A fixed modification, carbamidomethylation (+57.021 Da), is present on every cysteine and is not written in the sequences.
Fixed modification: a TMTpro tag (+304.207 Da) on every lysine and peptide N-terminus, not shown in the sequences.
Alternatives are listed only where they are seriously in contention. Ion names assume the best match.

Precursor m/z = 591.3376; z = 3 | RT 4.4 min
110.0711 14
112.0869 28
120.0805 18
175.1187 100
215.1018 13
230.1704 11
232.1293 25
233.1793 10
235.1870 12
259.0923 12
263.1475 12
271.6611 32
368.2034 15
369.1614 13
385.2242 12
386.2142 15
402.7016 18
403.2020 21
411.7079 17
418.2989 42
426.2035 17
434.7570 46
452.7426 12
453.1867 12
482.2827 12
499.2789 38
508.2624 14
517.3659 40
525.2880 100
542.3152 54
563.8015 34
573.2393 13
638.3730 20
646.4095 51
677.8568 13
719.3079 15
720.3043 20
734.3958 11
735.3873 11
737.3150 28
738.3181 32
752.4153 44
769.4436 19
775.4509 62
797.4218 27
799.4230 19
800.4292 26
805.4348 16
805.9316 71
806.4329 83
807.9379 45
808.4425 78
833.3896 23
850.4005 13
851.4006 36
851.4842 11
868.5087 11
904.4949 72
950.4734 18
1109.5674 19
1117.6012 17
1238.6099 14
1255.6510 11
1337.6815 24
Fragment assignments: 175.1187 y1 +R, 542.3152 y4 +PNR, 271.6611 y4++, 769.4436 y6 +NI, 385.2242 y6++, 868.5087 y7 +V, 434.7570 y7++, 499.2789 y8++ +E, 563.8015 y9++ +E, 677.8568 y11++ +VE, 418.2989 b1 +L, 517.3659 b2 +V, 646.4095 b3 +E, 775.4509 b4 +E, 904.4949 b5 +E, 1117.6012 b7 +VN, 525.2880 y4-NH3, 263.1475 y4-NH3++, 638.3730 y5-NH3, 752.4153 y6-NH3, 851.4842 y7-NH3, 1109.5674 y9-NH3, 1238.6099 y10-NH3, 1337.6815 y11-NH3, 259.0923 int(EE), 368.2034 int(PNR), 112.0869 imm. R-NH3
What it could be: {"LVEEEVNIPNRR": 0.99}
Formula: C70[13C]7H131N21[15N]2O24; Precursor error: -0.2 ppm; Cleavages seen: 9 of 11; Source protein: Methionine adenosyltransferase 2 subunit beta (MAT2B, Q9NZL9)

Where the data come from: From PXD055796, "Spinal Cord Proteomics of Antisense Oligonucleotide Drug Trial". This sample is of Homo sapiens origin. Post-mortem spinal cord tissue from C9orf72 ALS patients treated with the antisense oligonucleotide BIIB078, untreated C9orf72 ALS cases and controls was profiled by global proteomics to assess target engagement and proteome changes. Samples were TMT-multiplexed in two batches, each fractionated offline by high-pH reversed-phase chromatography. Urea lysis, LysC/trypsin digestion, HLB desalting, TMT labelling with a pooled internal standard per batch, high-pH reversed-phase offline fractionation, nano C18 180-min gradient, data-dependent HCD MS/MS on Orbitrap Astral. Conditions of this sample: run type: fraction series; material: spinal cord tissue; extract: high-pH reversed-phase peptide fraction; fraction: 56. Peptides were produced with trypsin as the protease. Acquired on Orbitrap Astral with HCD.